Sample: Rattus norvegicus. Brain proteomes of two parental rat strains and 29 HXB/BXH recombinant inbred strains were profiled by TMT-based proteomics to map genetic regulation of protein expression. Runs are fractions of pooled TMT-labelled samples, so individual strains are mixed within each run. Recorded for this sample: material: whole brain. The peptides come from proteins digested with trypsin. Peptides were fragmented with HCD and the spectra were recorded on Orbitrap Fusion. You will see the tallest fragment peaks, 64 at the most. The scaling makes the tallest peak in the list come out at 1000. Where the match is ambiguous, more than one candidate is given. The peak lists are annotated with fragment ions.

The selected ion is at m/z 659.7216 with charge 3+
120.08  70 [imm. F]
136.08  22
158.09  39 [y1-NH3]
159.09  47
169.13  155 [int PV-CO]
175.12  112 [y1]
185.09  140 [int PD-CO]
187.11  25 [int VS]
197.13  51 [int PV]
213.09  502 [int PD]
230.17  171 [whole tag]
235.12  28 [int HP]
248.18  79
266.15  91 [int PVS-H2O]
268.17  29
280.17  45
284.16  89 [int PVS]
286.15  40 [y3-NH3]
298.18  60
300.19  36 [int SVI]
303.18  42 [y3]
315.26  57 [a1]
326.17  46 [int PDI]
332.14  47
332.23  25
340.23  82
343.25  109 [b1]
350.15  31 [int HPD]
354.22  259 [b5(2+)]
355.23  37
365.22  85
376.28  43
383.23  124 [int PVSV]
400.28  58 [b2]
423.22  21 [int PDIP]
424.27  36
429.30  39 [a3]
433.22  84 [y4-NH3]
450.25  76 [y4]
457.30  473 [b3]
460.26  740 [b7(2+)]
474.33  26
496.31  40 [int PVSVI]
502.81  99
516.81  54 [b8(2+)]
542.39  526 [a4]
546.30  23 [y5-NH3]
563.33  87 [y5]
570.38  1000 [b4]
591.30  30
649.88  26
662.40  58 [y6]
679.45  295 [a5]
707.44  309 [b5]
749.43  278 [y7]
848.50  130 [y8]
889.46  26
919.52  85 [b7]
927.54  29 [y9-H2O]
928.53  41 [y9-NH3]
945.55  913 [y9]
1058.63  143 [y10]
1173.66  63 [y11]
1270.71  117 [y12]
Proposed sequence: (+229.16)-IGGLHPDIPVSVIFGAR
Match confidence: 99%
Formula: C89[13C]4H150N23[15N]O23
Theoretical neutral mass: 1976.1410 Da
Intensity explained: 90%
Backbone bonds with an ion: 15 of 16
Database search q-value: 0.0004
Observed mass: 1976.143 Da